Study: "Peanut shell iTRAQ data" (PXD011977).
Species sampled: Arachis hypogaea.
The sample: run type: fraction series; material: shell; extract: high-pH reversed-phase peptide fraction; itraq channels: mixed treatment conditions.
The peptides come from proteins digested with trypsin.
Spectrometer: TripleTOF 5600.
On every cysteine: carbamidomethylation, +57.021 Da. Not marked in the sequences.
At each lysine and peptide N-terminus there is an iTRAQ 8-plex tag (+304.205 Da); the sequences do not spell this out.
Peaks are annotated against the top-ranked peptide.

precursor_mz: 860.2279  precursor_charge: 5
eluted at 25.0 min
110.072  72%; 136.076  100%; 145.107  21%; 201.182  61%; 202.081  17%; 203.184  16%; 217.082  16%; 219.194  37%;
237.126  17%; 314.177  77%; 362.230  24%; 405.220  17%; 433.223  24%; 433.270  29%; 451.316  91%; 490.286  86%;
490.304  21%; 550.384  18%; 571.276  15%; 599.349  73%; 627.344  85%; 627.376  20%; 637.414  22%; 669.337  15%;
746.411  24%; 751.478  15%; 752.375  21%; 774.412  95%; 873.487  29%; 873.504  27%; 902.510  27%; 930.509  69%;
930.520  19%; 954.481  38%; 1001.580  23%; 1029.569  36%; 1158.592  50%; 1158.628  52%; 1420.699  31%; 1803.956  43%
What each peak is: 110.072 -> imm(H) | 136.076 -> imm(Y) | 202.081 -> internal SN | 217.082 -> internal DT | 314.177 -> b4++ | 362.230 -> b1 | 433.270 -> b2 | 451.316 -> y1 | 490.286 -> b3 | 550.384 -> y2 | 599.349 -> a4 | 627.344 -> b4 | 637.414 -> y3 | 669.337 -> internal PPTHHV | 746.411 -> y11-NH3++ | 752.375 -> b12-H2O++ | 774.412 -> b5 | 873.487 -> b6 | 902.510 -> y14++ | 930.509 -> b7 | 1001.580 -> a8 | 1029.569 -> b8 | 1158.628 -> b9 | 1420.699 -> b11 | 1803.956 -> y14
Interpretation: GAGHFVGVEFDTYSNSEYNDPPTHHVGIDVNSVK 90%
Chemical formula: C177[13C]14H282N50[15N]2O61; Precursor mass error: +1.3 ppm; Cleavages seen: 14 of 33; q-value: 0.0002; Residues the ladder does not order: F10-D11, T12-D20, P21-N31